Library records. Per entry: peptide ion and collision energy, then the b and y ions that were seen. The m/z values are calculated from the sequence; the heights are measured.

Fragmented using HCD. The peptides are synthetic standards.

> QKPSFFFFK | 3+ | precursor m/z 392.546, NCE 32
#1 147.113/65 = y1
#2 221.126/3 = b4^2
#3 294.181/100 = y2
#4 294.661/6 = b5^2
#5 441.250/59 = y3
#6 460.239/4 = y7^2
#7 588.318/30 = y4
#8 735.386/4 = y5
#9 822.419/6 = y6
#10 919.471/5 = y7

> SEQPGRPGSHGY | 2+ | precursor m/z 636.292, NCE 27
#1 217.082/17 = b2
#2 345.140/16 = b3
#3 376.162/6 = y3
#4 464.225/26 = y9^2
#5 517.244/14 = b10^2
#6 528.255/16 = y10^2
#7 545.755/19 = b11^2
#8 617.268/16 = y6
#9 655.316/16 = b6
#10 896.422/9 = b9
#11 927.443/100 = y9
#12 1055.502/8 = y10
#13 1090.502/5 = b11

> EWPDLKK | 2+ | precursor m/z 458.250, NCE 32
#1 147.113/8 = y1
#2 275.208/15 = y2
#3 300.689/40 = y5^2
#4 316.129/4 = b2
#5 388.292/22 = y3
#6 503.319/16 = y4
#7 600.372/100 = y5
#8 769.388/1 = b6

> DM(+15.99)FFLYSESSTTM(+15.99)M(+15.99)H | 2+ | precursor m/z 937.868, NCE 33
#1 156.077/10 = y1
#2 263.070/100 = b2
#3 303.112/9 = y2
#4 410.138/75 = b3
#5 450.148/10 = y3
#6 551.195/8 = y4
#7 557.206/23 = b4
#8 652.243/7 = y5
#9 670.291/6 = b5
#10 739.275/7 = y6
#11 826.307/11 = y7
#12 833.354/2 = b6
#13 955.350/3 = y8
#14 1042.382/15 = y9
#15 1205.445/14 = y10
#16 1318.529/6 = y11
#17 1465.597/1 = y12

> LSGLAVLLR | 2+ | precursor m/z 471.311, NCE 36
#1 175.119/31 = y1
#2 201.123/21 = b2
#3 258.145/16 = b3
#4 288.203/7 = y2
#5 401.287/19 = y3
#6 500.355/32 = y4
#7 541.334/1 = b6
#8 571.393/81 = y5
#9 654.419/1 = b7
#10 684.477/12 = y6
#11 741.498/95 = y7
#12 828.530/100 = y8

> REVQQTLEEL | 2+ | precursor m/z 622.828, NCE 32
#1 132.102/34 = y1
#2 261.145/9 = y2
#3 286.151/4 = b2
#4 321.172/9 = b5^2
#5 371.696/23 = b6^2
#6 385.219/11 = b3
#7 390.187/4 = y3
#8 428.238/2 = b7^2
#9 492.759/2 = b8^2
#10 513.278/32 = b4
#11 641.337/40 = b5
#12 742.384/64 = b6
#13 855.468/66 = b7
#14 984.511/100 = b8
#15 1113.553/31 = b9

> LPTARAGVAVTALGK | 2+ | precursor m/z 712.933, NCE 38
#1 147.113/33 = y1
#2 204.134/100 = y2
#3 211.144/9 = b2
#4 317.218/34 = y3
#5 388.255/14 = y4
#6 419.251/17 = b9^2
#7 468.785/9 = b10^2
#8 489.303/13 = y5
#9 519.309/11 = b11^2
#10 554.827/4 = b12^2
#11 588.372/4 = y6
#12 656.391/6 = y14^2
#13 766.457/8 = b8
#14 837.494/42 = b9
#15 936.562/20 = b10
#16 1037.610/16 = b11
#17 1108.647/38 = b12
#18 1221.731/15 = b13
#19 1278.753/6 = b14
#20 1311.774/5 = y14

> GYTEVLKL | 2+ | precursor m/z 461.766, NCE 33
#1 132.102/32 = y1
#2 221.092/35 = b2
#3 260.197/100 = y2
#4 322.140/13 = b3
#5 351.723/3 = y6^2
#6 373.281/35 = y3
#7 396.219/8 = b7^2
#8 451.182/5 = b4
#9 472.349/33 = y4
#10 550.251/3 = b5
#11 601.392/27 = y5
#12 702.440/50 = y6
#13 791.430/6 = b7

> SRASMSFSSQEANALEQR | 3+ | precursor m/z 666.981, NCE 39
#1 158.092/22 = b3^2
#2 175.119/100 = y1
#3 303.178/71 = y2
#4 432.220/43 = y3
#5 533.250/24 = b5
#6 545.304/35 = y4
#7 616.341/38 = y5
#8 620.282/61 = b6
#9 730.384/62 = y6
#10 767.350/62 = b7
#11 801.421/63 = y7
#12 854.383/28 = b8
#13 930.464/40 = y8
#14 1058.522/13 = y9
#15 1069.473/11 = b10
#16 1145.555/13 = y10
#17 1198.516/13 = b11

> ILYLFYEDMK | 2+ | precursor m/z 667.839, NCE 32
#1 147.113/8 = y1
#2 227.175/85 = b2
#3 278.153/26 = y2
#4 390.239/32 = b3
#5 393.180/18 = y3
#6 503.323/2 = b4
#7 522.223/17 = y4
#8 685.286/38 = y5
#9 832.355/87 = y6
#10 945.439/53 = y7
#11 1108.502/100 = y8
#12 1221.586/18 = y9

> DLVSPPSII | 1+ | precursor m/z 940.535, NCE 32
#1 229.118/5 = b2
#2 245.186/2 = y2
#3 328.187/3 = b3
#4 415.219/2 = b4
#5 429.271/11 = y4
#6 512.271/1 = b5
#7 526.324/100 = y5
#8 613.356/5 = y6